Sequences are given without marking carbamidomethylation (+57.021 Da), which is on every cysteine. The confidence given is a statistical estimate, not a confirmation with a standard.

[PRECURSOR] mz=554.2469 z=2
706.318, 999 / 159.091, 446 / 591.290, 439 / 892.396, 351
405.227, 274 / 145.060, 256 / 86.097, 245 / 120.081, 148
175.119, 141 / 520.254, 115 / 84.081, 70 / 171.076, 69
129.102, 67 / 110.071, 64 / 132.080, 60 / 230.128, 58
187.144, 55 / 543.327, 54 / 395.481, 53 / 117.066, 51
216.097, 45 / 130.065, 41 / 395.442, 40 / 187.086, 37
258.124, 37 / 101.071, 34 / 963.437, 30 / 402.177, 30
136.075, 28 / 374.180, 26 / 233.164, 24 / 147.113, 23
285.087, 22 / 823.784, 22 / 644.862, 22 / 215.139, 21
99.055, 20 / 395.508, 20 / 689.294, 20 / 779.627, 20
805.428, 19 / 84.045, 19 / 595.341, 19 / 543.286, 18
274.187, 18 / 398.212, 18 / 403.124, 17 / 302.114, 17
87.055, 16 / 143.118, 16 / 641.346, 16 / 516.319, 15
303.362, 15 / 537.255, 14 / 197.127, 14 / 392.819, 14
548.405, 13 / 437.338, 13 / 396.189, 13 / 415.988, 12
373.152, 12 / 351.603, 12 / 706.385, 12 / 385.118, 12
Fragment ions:
| m/z | ion |
|---|---|
| 175.12 | y1 +R |
| 274.19 | y2 +V |
| 405.23 | y3 +M |
| 520.25 | y4 +D |
| 591.29 | y5 +A |
| 706.32 | y6 +D |
| 892.40 | y7 +W |
| 963.44 | y8 +A |
| 145.06 | b2 +SG |
| 216.10 | b3 +A |
| 402.18 | b4 +W |
| 689.29 | y6-NH3 |
| 117.07 | a2 |
| 374.18 | a4 |
| 230.13 | internal-AW-CO |
| 258.12 | internal-AW |
| 302.11 | internal-WD |
| 373.15 | internal-AWD |
| 159.09 | imm W |
Possible sequences:
1. SGAWDADMVR (confident)
PTMs: none; Elemental formula: C46H70N14O16S; Calculated mass: 1106.4815 Da; Intensity explained: 68%; Bonds covered: 8 of 9; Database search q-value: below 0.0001

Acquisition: The sample was sourced from Schistosoma mansoni. Experimental condition: material: esophageal fragment of adult worm; time: adult, 45 days after mouse infection. Proteins were cut into peptides with trypsin. Mass spectrometer: Q Exactive HF.